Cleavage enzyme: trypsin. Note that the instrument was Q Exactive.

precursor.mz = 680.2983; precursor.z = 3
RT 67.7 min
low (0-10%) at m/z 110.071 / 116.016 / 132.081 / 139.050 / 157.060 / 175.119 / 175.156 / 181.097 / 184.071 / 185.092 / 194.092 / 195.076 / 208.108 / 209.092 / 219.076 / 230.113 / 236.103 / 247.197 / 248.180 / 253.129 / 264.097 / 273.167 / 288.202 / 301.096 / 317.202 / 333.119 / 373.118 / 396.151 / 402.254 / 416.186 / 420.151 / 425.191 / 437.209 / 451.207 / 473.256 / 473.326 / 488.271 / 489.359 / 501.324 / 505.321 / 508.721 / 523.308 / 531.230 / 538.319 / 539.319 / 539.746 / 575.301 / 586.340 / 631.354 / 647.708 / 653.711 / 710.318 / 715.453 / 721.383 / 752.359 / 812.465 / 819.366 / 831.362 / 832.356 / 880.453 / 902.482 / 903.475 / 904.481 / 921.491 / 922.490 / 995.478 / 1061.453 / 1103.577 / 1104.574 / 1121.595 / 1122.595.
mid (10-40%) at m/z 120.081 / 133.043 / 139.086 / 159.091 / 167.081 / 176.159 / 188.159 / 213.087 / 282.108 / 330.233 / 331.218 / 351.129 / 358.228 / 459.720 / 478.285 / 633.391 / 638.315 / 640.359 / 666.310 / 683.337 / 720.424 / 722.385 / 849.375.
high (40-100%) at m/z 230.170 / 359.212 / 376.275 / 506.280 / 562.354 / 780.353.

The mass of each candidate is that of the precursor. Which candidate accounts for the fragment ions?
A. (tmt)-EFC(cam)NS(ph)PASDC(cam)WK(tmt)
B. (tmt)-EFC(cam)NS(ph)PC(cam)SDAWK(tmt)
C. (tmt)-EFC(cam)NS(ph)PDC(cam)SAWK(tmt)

Best fit: C
Counting the matched b and y ions gives 8 for A, 9 for B and 11 for C.

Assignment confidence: confident
Identified fragments:
F immonium 120.081
C(cam) immonium 133.043
W immonium 159.091
int. PD-CO 185.092
int. PD 213.087
tag ion 230.170
y2-NH3²⁺ 273.167
y3²⁺ 317.202
a1 331.218
b1 359.212
int. PDC(cam) 373.118
y1 376.275
a2 478.285
b2-H2O 488.271
b2 506.280
y2 562.354
y3 633.391
a3 638.315
b3 666.310
y4 720.424
a4 752.359
b4 780.353
b5-H3PO4 849.375
y5 880.453
y6 995.478
b7-H3PO4 1061.453